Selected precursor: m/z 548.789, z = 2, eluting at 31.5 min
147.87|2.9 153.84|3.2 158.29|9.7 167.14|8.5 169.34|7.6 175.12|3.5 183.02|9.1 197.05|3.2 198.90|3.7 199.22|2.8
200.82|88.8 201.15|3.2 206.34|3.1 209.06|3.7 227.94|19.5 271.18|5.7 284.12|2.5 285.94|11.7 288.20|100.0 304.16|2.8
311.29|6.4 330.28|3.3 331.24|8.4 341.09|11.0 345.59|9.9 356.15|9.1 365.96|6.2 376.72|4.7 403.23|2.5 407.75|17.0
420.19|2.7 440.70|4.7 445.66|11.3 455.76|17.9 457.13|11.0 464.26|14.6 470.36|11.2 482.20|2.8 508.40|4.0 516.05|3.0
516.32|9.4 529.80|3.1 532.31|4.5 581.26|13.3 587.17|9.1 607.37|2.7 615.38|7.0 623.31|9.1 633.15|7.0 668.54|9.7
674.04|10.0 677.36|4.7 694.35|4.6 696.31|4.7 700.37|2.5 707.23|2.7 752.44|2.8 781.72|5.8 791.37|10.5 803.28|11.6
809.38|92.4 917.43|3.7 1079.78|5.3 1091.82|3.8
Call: ADGTHVIN[+0.9840]LR
Estimated confidence: 0.99
Mods: deamidation on N8; Formula: C46H77N15O16; Bond coverage: 7 of 9; Measured neutral mass: 1095.563 Da; Order not fixed by the main ion series: A1-D2, G3-T4
Peak labels:
y2	288.20
b8	809.38
y8++	455.76
b6	581.26
b8-H2O	791.37
y4	516.32
y5	615.38
y2-NH3	271.18
y6++	376.72
b7	694.35
y1	175.12
y6	752.44
b5	482.20
y3	403.23

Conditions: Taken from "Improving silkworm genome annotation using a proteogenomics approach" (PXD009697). Species: Bombyx mori. Digestion of the proteins employed trypsin. MS instrument: LTQ Orbitrap.